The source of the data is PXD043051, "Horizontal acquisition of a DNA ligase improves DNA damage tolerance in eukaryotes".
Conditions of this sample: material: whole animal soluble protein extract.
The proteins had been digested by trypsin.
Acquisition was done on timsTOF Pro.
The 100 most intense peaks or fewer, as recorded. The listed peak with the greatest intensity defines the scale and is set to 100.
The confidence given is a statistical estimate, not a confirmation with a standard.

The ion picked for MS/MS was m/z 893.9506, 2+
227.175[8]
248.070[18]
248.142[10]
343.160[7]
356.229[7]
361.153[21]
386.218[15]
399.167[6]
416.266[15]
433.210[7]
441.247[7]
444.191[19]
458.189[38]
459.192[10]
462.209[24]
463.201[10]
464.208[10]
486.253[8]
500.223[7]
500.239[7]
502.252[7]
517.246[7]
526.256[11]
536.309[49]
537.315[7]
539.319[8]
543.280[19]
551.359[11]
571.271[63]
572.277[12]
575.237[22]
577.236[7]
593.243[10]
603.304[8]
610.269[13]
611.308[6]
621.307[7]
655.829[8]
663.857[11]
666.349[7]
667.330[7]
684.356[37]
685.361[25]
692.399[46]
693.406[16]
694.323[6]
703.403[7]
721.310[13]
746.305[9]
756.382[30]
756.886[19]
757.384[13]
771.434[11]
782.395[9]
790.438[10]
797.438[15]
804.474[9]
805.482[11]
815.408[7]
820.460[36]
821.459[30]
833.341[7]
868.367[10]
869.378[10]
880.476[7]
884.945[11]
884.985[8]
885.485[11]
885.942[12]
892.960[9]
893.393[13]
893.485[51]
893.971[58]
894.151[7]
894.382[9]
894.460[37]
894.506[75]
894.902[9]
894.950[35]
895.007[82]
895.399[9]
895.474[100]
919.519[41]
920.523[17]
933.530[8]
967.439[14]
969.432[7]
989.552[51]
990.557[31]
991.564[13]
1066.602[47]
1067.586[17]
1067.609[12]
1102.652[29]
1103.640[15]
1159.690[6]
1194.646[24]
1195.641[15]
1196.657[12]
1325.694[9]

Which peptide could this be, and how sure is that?
SC[+57.0215]LTMQFVQGVFLEK
Match confidence: near certain

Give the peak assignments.
248.070 is b2 | 361.153 is b3 | 444.191 is b4-18 | 462.209 is b4 | 536.309 is y4 | 537.315 is y4 13C | 575.237 is b5-18 | 593.243 is b5 | 692.399 is y6 | 693.406 is y6 13C | 721.310 is b6 | 820.460 is y7 | 821.459 is y7 13C | 868.367 is b7 | 869.378 is b7 13C | 884.945 is precursor-18^2+ | 919.519 is y8 | 920.523 is y8 13C | 967.439 is b8 | 1066.602 is y9 | 1067.609 is y9 13C | 1194.646 is y10 | 1195.641 is y10 13C | 1325.694 is y11

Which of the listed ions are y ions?
y4, y6, y7, y8, y9, y10 and y11.